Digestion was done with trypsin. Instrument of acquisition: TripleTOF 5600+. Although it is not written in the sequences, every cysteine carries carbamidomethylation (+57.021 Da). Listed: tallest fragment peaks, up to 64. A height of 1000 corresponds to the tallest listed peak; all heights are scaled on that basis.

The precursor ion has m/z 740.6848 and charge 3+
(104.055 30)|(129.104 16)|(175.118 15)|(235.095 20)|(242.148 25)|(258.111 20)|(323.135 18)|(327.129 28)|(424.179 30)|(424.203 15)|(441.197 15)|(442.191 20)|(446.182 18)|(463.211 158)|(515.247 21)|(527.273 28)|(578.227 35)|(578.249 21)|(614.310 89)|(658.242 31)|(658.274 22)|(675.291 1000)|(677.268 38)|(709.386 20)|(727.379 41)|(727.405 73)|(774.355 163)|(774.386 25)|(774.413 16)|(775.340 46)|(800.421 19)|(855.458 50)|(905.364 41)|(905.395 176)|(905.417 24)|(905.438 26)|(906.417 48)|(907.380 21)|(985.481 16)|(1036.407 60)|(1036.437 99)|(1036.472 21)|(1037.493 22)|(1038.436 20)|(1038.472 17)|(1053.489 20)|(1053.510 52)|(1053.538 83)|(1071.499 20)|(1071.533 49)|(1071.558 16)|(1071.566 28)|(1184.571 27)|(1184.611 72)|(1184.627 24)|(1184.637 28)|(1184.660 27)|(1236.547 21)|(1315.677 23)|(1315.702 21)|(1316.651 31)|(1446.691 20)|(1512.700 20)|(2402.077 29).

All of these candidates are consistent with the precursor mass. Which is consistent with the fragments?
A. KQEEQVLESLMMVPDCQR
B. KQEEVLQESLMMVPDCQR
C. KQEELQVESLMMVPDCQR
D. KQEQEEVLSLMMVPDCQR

B, sequence KQEEVLQESLMMVPDCQR.

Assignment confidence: 0.99
What each peak is: 675.29 is y5, 905.40 is y7, 774.36 is y6, 463.21 is y3, 1036.44 is y8, 614.31 is b5, 727.41 is b6, 1184.61 is b10, 1053.51 is b9-H2O, 855.46 is b7, 1071.53 is b9, 578.23 is y4, 104.06 is immonium M, 527.27 is b9-H2O(2+), 242.15 is internal LQ, 1315.68 is b11, 1037.49 is y17-H2O(2+), 658.27 is y5-NH3, 1236.55 is y10, 515.25 is b4, 709.39 is b6-H2O, 1446.69 is b12, 258.11 is internal QE, 446.18 is y3-NH3, 175.12 is y1